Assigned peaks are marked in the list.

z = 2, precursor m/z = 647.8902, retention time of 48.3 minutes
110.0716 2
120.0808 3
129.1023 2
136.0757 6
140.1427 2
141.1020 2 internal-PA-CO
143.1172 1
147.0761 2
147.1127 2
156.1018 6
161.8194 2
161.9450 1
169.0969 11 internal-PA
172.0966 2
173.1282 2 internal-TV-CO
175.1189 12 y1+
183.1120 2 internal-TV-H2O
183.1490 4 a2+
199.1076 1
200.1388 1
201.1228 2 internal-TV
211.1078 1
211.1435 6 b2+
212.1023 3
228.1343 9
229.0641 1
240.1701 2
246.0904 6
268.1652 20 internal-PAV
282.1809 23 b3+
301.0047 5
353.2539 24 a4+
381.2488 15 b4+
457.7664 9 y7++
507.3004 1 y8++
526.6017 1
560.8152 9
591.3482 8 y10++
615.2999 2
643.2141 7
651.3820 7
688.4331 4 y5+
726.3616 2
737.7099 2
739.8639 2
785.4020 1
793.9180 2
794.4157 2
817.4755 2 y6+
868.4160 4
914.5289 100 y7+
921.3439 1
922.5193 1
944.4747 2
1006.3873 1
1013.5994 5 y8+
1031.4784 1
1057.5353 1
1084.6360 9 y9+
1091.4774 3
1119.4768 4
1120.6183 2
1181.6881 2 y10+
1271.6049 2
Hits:
1. LPAVPETVLK(+72.02)R	85%
Modifications: lactylation on K10; Chemical formula: C59H103N15O17; Calculated monoisotopic mass: 1293.7656 Da; Backbone bonds with an ion: 7 of 10; Order taken from the database: T7-K10

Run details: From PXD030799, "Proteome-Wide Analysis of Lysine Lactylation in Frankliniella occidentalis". Sampled organism(s): Frankliniella sp. BIOUG14947-G11. Whole thrips ground in liquid nitrogen, urea lysis, TCA precipitation, trypsin digestion, anti-L-lactyllysine antibody immunoaffinity enrichment; nanoLC reversed-phase C18, 60 min gradient, Orbitrap data-dependent MS/MS (HCD). Recorded for this sample: material: whole insect; extract: anti-lactyllysine immunoaffinity enrichment. Cleaved with trypsin. Instrument used: Q Exactive HF. Fragmentation used: HCD.